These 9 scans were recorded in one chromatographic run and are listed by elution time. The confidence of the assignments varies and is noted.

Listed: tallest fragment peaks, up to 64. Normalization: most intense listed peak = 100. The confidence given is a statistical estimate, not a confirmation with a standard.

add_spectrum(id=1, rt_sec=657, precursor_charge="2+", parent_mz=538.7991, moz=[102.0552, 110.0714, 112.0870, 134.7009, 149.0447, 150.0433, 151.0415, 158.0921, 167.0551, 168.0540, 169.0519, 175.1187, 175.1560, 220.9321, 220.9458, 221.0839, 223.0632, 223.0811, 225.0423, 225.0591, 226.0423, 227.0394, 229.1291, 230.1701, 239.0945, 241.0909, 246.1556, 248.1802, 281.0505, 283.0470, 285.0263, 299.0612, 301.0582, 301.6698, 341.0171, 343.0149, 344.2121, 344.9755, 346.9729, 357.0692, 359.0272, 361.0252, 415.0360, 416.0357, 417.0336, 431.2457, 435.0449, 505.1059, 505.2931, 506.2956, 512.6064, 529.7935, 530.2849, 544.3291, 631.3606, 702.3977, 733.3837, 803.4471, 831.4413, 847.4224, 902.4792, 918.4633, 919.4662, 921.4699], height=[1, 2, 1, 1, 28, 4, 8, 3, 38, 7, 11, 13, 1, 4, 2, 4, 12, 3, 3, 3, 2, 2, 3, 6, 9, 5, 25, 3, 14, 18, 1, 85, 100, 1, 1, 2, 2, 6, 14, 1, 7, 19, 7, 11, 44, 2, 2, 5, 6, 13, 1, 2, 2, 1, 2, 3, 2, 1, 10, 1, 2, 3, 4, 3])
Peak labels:
y1+ +R	175.1187
y2+ +A	246.1556
y7+	733.3837
b1+ +(tmt)-N	344.2121
b2+ +S	431.2457
b3+ +L	544.3291
b4+ +S	631.3606
b5+ +A	702.3977
b6+ +E	831.4413
b7+ +A	902.4792
y1-NH3+	158.0921
y2-NH3+	229.1291
a6+	803.4471
parent-H2O++	529.7935
parent-NH3++	530.2849
immonium E	102.0552
immonium R-NH3	112.0870
cleaved tag	230.1701
Putative IDs:
- (tmt)-NSLSAEAR 90%
Elemental formula: C41[13C]4H78N13[15N]O16 | Bond coverage: 7 of 7 | Measured neutral mass: 1075.584 Da | Stretches of unproven order: none

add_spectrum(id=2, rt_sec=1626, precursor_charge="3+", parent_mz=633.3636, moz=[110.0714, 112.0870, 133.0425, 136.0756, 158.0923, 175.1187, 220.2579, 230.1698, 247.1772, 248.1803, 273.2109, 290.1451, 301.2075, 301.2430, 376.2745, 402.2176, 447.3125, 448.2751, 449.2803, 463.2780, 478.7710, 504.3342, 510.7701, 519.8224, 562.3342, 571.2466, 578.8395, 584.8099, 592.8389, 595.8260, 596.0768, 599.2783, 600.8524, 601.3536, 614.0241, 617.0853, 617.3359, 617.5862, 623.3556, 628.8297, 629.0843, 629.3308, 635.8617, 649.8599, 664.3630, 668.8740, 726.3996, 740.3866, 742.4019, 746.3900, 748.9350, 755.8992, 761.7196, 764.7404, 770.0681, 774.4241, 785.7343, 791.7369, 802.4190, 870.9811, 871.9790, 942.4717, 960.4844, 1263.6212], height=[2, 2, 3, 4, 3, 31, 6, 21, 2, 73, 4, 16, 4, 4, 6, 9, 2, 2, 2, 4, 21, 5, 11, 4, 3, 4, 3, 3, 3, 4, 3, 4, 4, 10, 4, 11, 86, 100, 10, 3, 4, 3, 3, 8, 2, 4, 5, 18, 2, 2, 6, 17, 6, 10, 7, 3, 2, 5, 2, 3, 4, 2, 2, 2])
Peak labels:
y1+ +K(tmt)	376.2745
y3+ +GE	562.3342
y5+ +PD	774.4241
y12++	748.9350
b2+ +(tmt)-GD	402.2176
b11++	668.8740
immonium R-NH3	112.0870
cleaved tag	230.1698
Putative IDs:
- (tmt)-GDPVLTGVRPDGEK(tmt) 90%
Elemental formula: C77[13C]8H142N20[15N]2O26 | Bond coverage: 4 of 13 | Measured neutral mass: 1897.069 Da | Stretches of unproven order: G1-D2, P3-R9, P10-D11, G12-E13

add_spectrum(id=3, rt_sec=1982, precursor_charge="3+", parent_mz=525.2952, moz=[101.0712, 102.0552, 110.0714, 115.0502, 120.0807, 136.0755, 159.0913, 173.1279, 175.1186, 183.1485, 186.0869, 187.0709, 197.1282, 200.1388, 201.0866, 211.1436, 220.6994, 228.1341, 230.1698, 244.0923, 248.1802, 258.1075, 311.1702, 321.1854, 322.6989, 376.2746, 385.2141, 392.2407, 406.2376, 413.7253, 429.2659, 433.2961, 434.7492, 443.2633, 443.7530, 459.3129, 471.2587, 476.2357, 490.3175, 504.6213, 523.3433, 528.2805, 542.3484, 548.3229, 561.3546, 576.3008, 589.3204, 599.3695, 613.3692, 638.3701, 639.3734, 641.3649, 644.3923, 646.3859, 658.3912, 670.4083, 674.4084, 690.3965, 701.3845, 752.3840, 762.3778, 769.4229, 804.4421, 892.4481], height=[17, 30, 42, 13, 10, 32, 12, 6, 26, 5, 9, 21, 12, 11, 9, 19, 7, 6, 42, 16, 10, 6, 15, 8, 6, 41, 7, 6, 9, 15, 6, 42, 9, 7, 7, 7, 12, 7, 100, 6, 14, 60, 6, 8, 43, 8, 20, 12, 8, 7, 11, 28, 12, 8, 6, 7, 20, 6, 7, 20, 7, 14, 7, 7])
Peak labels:
y1+ +R	175.1186
y6+	646.3859
b3+ +(tmt)-AAG	429.2659
b4+ +L	542.3484
b5+ +G	599.3695
b6+ +A	670.4083
immonium E	102.0552
cleaved tag	230.1698
Putative IDs:
- (tmt)-AAGLGAEESSLALR 90%
Elemental formula: C64[13C]4H117N18[15N]O23 | Bond coverage: 6 of 13 | Measured neutral mass: 1572.864 Da | Stretches of unproven order: A1-G3, S9-L13

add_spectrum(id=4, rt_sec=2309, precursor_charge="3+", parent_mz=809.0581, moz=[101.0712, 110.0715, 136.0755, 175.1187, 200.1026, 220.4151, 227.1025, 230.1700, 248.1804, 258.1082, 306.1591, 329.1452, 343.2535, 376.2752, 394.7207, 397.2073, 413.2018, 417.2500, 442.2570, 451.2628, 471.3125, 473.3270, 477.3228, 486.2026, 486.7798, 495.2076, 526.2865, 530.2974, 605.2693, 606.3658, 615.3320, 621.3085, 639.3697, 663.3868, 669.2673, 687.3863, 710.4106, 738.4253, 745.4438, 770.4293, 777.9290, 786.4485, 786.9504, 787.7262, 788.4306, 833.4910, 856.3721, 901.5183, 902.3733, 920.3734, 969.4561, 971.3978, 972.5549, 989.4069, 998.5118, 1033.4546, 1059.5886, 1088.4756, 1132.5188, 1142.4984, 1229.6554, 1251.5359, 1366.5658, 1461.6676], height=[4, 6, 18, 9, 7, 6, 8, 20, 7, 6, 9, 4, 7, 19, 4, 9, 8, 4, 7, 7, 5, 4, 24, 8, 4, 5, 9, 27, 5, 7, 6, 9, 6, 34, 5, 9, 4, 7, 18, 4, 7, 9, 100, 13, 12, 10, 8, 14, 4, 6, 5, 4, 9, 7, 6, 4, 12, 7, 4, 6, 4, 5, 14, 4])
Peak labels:
y1+ +R	175.1187
y2+ +M	306.1591
y5+ +SM(ox)E	669.2673
y7+ +NH	920.3734
y8+ +I	1033.4546
b2+ +(tmt)-QI	471.3125
b4+ +TD	687.3863
b5+ +T	788.4306
b6+ +I	901.5183
b7+ +A	972.5549
b9+ +QE	1229.6554
y5-CH4SO+	605.2693
y7-CH4SO+	856.3721
y8-CH4SO+	969.4561
y9-CH4SO+	1132.5188
b5-H2O+	770.4293
parent-CH4SO+++	787.7262
immonium Q	101.0712
immonium H	110.0715
immonium Y	136.0755
cleaved tag	230.1700
Putative IDs:
- (tmt)-QITDTIAQEYINHSM(ox)EMR 80%
- (tmt)-QITDTIAQEYINHSMEM(ox)R 5%
- other 15%
Too few site-determining ions to place the modification firmly.
Protein: Polysaccharide biosynthesis tyrosine autokinase (E8L03_20185, A0ABX6NK86) | Measured neutral mass: 2424.152 Da

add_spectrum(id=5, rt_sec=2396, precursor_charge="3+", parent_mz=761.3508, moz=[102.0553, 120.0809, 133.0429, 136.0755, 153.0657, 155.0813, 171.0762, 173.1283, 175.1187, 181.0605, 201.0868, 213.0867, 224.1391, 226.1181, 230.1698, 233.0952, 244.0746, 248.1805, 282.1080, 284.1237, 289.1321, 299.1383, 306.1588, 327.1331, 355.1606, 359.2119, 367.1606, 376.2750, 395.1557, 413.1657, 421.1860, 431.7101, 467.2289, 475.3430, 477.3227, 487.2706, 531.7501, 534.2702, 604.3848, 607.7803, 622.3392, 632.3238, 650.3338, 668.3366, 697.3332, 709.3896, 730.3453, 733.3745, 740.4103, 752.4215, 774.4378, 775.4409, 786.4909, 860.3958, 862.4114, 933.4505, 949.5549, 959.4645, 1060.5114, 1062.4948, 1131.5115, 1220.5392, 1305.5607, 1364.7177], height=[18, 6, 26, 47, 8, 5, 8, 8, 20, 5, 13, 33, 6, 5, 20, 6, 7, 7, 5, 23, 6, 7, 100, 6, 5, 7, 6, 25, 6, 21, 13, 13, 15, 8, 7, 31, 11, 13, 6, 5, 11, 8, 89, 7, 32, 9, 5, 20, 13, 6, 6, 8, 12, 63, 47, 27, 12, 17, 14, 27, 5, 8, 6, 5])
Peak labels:
y1+ +R	175.1187
y2+ +M	306.1588
y3+ +D	421.1860
y4+ +I	534.2702
y5+ +Y	697.3332
y6+ +Y	860.3958
y7+ +V	959.4645
y8+ +T	1060.5114
y9+ +C(cam)	1220.5392
b1+ +(tmt)-E	359.2119
b2+ +Q	487.2706
b3+ +Y	650.3338
b5+ +PD	862.4114
b6+ +A	933.4505
b7+ +E	1062.4948
y2-NH3+	289.1321
b3-H2O+	632.3238
b9-H2O+	1305.5607
a3+	622.3392
int(AE)	201.0868
int(PD)	213.0867
int(PDA)	284.1237
int(YY-CO)	299.1383
int(YY)	327.1331
int(PDAE)	413.1657
immonium E	102.0553
immonium C(cam)	133.0429
immonium Y	136.0755
cleaved tag	230.1698
Putative IDs:
- (tmt)-EQYPDAEC(cam)TVYYIDMR 99%
Elemental formula: C97[13C]4H149N22[15N]O33S2 | Bond coverage: 14 of 15 | Protein: CoB--CoM heterodisulfide reductase iron-sulfur subunit A family protein (DQK91_00235, A0A6P1ZKR0) | Measured neutral mass: 2281.031 Da | Stretches of unproven order: P4-D5

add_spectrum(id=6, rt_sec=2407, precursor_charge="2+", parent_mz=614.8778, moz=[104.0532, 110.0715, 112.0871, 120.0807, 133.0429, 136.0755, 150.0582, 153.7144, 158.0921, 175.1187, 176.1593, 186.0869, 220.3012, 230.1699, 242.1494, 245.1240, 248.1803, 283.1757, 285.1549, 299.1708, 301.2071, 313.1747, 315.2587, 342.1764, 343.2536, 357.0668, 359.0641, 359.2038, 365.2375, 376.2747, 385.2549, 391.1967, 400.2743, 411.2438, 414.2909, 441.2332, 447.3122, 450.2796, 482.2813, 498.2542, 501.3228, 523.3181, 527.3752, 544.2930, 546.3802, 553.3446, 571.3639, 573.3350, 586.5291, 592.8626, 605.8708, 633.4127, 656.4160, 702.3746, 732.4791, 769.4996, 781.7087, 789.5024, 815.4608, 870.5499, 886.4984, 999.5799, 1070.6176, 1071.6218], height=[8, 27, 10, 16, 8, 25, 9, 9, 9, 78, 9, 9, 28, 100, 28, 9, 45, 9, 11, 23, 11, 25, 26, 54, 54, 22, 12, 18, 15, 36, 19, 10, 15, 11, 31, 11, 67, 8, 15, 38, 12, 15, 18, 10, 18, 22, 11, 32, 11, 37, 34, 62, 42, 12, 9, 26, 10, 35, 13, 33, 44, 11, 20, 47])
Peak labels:
y1+ +R	175.1187
y3+ +PS	359.2038
y5+ +LT	573.3350
y6+ +E	702.3746
y7+ +L	815.4608
y8+ +A	886.4984
b1+ +(tmt)-L	343.2536
b2+ +A	414.2909
b3+ +L	527.3752
b4+ +E	656.4160
b5+ +L	769.4996
b6+ +T	870.5499
y1-NH3+	158.0921
y2-NH3+	245.1240
y3-NH3+	342.1764
a1+	315.2587
parent-H2O++	605.8708
int(ELTP)	441.2332
immonium R-NH3	112.0871
cleaved tag	230.1699
Putative IDs:
- (tmt)-LALELTPSR 99%
Elemental formula: C52[13C]4H98N13[15N]O16 | Bond coverage: 7 of 8 | Measured neutral mass: 1227.741 Da | Stretches of unproven order: P7-S8

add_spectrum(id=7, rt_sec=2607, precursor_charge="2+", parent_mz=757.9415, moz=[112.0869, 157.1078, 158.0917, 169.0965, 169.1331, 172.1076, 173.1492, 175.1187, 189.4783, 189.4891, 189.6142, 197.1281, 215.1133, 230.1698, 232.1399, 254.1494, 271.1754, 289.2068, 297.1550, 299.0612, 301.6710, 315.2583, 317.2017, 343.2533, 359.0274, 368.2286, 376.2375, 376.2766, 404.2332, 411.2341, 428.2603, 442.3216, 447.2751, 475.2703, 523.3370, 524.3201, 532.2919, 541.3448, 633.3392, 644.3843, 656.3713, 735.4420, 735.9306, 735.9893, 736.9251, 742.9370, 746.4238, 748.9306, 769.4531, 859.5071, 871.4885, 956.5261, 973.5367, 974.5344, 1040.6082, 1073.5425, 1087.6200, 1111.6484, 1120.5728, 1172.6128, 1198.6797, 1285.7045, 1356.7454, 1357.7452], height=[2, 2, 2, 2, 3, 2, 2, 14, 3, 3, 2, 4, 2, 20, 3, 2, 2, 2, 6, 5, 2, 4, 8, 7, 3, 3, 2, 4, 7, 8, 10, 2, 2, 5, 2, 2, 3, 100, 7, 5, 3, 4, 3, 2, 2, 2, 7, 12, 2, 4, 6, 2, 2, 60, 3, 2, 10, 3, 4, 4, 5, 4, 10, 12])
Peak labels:
y1+ +R	175.1187
y2+ +G	232.1399
y4+ +PV	428.2603
y5+ +L	541.3448
y6+ +D	656.3713
y7+ +L	769.4531
y10+ +GTL	1040.6082
y11+ +A	1111.6484
y12+ +S	1198.6797
b1+ +(tmt)-S	317.2017
b2+ +S	404.2332
b3+ +A	475.2703
b4+ +G	532.2919
b5+ +T	633.3392
b6+ +L	746.4238
b7+ +L	859.5071
b8+ +D	974.5344
b9+ +L	1087.6200
y1-H2O+	157.1078
y1-NH3+	158.0917
y2-NH3+	215.1133
y4-NH3+	411.2341
y5-NH3+	524.3201
b8-H2O+	956.5261
a1+	289.2068
a2+	376.2375
a3+	447.2751
parent-H2O++	748.9306
int(PV-CO)	169.1331
int(PV)	197.1281
int(PVG)	254.1494
immonium R-NH3	112.0869
cleaved tag	230.1698
Putative IDs:
- (tmt)-SSAGTLLDLPVGR 99%
Elemental formula: C63[13C]4H116N17[15N]O21 | Bond coverage: 11 of 12 | Measured neutral mass: 1513.868 Da | Stretches of unproven order: P10-V11

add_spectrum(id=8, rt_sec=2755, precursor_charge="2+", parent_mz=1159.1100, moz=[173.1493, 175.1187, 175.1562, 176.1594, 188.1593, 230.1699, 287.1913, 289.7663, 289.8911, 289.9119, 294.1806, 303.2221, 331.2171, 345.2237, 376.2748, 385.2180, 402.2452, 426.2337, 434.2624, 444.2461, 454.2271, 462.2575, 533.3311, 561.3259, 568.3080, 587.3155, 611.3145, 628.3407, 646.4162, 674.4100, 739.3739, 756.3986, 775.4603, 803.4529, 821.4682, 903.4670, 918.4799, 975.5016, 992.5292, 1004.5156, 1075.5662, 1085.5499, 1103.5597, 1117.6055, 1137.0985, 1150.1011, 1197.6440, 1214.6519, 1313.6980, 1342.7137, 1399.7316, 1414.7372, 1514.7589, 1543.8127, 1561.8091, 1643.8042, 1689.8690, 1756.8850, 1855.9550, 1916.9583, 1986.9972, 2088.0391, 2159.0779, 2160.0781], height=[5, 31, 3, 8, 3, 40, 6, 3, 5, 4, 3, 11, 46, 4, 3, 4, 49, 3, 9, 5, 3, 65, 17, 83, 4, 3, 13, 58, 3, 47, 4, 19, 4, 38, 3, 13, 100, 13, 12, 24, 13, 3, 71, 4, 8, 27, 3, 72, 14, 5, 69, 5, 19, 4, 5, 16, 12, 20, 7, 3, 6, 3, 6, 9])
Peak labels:
y1+ +R	175.1187
y3+ +GI	345.2237
y4+ +G	402.2452
y6+ +PE	628.3407
y7+ +Q	756.3986
y8+ +F	903.4670
y9+ +T	1004.5156
y10+ +I	1117.6055
y11+ +P	1214.6519
y12+ +Q	1342.7137
y13+ +G	1399.7316
y14+ +D	1514.7589
y15+ +E	1643.8042
y16+ +L	1756.8850
y17+ +V	1855.9550
y18+ +M	1986.9972
b1+ +(tmt)-T	331.2171
b2+ +M	462.2575
b3+ +V	561.3259
b4+ +L	674.4100
b5+ +E	803.4529
b6+ +D	918.4799
b7+ +G	975.5016
b8+ +Q	1103.5597
b10+ +PI	1313.6980
b11+ +T	1414.7372
b12+ +F	1561.8091
b13+ +Q	1689.8690
y4-NH3+	385.2180
y6-NH3+	611.3145
y7-NH3+	739.3739
b2-H2O+	444.2461
b8-H2O+	1085.5499
b12-H2O+	1543.8127
a1+	303.2221
a2+	434.2624
a3+	533.3311
a4+	646.4162
a5+	775.4603
a8+	1075.5662
parent-H2O++	1150.1011
int(PEGGI)	454.2271
int(PITFQ)	587.3155
cleaved tag	230.1699
Putative IDs:
- (tmt)-TMVLEDGQPITFQPEGGIR 99%
Elemental formula: C99[13C]4H166N25[15N]O32S | Bond coverage: 16 of 18 | Protein: Ribonuclease J (rnj, A0ABX6NHR6) | Measured neutral mass: 2316.205 Da | Stretches of unproven order: P14-E15, G17-I18

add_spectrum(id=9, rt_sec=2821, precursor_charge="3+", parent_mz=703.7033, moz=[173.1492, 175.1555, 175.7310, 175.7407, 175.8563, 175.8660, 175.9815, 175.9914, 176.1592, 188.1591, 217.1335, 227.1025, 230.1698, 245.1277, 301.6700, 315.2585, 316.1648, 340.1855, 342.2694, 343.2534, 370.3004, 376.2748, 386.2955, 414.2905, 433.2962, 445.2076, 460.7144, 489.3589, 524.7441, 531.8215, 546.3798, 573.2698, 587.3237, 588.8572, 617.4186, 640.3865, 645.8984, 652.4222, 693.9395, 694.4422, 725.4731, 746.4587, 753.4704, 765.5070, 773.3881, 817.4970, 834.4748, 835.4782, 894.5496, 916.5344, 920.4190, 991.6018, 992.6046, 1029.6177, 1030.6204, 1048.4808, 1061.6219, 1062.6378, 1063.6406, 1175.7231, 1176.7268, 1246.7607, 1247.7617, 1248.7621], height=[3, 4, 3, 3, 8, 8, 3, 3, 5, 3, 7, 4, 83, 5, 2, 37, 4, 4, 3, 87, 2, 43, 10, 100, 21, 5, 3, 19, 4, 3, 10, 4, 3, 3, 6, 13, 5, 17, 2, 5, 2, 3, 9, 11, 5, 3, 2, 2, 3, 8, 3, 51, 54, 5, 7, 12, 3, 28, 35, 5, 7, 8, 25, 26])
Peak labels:
y1+ +K(tmt)	376.2748
y2+ +G	433.2962
y3+ +L	546.3798
y4+ +A	617.4186
y5+ +E	746.4587
y6+ +A	817.4970
y8+ +PF	1061.6219
b3+ +(tmt)-EID	587.3237
b5+ +AD	773.3881
b6+ +M(ox)	920.4190
b7+ +Q	1048.4808
cleaved tag	230.1698
Putative IDs:
- (tmt)-EIDADM(ox)QPFAEALGK(tmt) 90%
Elemental formula: C87[13C]8H151N19[15N]2O30S | Bond coverage: 10 of 14 | Protein: Uncharacterized protein (DQK91_02315, A0A6P1ZLU3) | Measured neutral mass: 2108.088 Da | Stretches of unproven order: E1-D3, A4-D5, P8-F9
Likely interfering peptide: (tmt)-IAPELYLK(tmt) (2+), giving b2+ 414.2905, y2+ 489.3589, b4+ 640.3865, y3+ 652.4222, b5+ 753.4704, y4+ 765.5070, y5+ 894.5496, b6+ 916.5344, y6+ 991.6018, b7+ 1029.6177, y7+ 1062.6378

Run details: organism=Oceanidesulfovibrio marinus. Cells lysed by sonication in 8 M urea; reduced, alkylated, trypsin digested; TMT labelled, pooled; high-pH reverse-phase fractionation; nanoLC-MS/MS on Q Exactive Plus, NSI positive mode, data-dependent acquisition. Recorded for this sample: run type: fraction series; strain: CS1; material: cells. Digestion enzyme: trypsin. Precursors were fragmented using HCD; instrument: Q Exactive Plus.